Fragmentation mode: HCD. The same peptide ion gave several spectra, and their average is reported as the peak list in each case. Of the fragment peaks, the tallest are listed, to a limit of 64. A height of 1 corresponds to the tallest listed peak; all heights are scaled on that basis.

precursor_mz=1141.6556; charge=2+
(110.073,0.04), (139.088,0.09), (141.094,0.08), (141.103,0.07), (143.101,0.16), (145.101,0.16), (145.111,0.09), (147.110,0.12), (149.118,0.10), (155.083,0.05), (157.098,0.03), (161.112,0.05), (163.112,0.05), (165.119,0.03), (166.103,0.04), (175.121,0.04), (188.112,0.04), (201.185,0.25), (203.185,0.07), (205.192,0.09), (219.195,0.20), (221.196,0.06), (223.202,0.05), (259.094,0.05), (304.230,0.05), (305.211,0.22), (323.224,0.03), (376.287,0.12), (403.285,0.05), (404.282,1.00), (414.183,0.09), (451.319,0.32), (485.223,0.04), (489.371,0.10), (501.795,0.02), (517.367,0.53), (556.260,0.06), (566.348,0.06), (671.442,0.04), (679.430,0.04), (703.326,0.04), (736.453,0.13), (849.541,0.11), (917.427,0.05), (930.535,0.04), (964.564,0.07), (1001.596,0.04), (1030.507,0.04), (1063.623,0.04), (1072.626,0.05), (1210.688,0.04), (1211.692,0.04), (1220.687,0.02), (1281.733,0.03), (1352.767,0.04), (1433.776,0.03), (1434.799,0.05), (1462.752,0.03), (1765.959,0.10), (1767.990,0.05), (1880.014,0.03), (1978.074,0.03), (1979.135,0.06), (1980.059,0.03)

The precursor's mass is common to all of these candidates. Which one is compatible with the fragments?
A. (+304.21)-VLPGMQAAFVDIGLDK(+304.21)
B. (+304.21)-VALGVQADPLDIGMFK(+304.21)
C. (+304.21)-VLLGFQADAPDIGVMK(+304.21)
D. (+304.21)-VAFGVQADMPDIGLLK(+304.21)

A, i.e. (+304.21)-VLPGMQAAFVDIGLDK(+304.21). Matches among the b and y ions: 18 for A, 2 for B, 5 for C and 3 for D.

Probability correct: 99%
Fragment annotation: b1 at 404.282; b2 at 517.367; y1 at 451.319; whole tag at 305.211; y4 at 736.453; a1 at 376.287; y5 at 849.541; a2 at 489.371; y14 at 1765.959; int PGMQ at 414.183; y6 at 964.564; y2 at 566.348; int PGMQAA at 556.260; b11 M+1 at 1434.799; b8 at 1072.626; int PG at 155.083; b7 at 1001.596; y8 M+1 at 1211.692; int PGMQA at 485.223; y7 at 1063.623; b4 at 671.442; y8 at 1210.688; b6 at 930.535; y10 at 1352.767; y3 at 679.430; b11 at 1433.776; y9 at 1281.733